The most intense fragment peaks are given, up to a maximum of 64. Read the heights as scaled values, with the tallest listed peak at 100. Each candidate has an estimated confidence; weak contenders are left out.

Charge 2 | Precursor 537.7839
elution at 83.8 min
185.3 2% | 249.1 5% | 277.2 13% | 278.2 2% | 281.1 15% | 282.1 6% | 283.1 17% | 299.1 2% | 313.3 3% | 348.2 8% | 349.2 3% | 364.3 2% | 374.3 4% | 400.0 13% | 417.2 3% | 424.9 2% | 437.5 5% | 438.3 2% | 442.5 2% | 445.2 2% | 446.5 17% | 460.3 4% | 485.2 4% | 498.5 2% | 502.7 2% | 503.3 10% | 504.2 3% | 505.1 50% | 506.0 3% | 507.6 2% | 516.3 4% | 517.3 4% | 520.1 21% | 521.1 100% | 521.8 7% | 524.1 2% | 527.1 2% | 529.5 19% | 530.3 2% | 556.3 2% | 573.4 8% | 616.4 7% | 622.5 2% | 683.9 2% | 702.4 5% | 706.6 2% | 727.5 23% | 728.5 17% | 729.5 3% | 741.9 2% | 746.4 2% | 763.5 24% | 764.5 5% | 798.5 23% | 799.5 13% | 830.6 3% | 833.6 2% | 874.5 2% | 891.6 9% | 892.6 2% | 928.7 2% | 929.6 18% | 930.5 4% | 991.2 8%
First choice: FEAPLFNAR[+10.0083] (high, 95%)
Mods: a heavy SILAC label on R9
Elemental formula: C44[13C]6H73N9[15N]4O13
Calculated mass: 1073.5533 Da
Precursor error: -0.1 ppm
Backbone bonds with an ion: 5 of 8
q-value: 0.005
Protein match: NADH-ubiquinone oxidoreductase 75 kDa subunit, mitochondrial (Ndufs1, Q91VD9)
Residues: 409-417
Explained peaks: {"y1": 185.3, "y4": 517.3, "y6": 727.5, "y7": 798.5, "y7²⁺": 400.0, "b2": 277.2, "b3": 348.2, "b4": 445.2, "a2": 249.1, "y7 isotope": 799.5}

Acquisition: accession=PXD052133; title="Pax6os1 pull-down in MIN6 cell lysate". Source organism: Mus musculus. Recorded for this sample: strain: MIN6; material: cell lysate; treatment: RNA pull-down; bait: Pax6os1 (heavy) mixed with Slc16a1 3' UTR control (light). Proteolysis: trypsin. Note that the data were acquired on Orbitrap Fusion with CID fragmentation. Fragment tolerance: 0.5 m/z.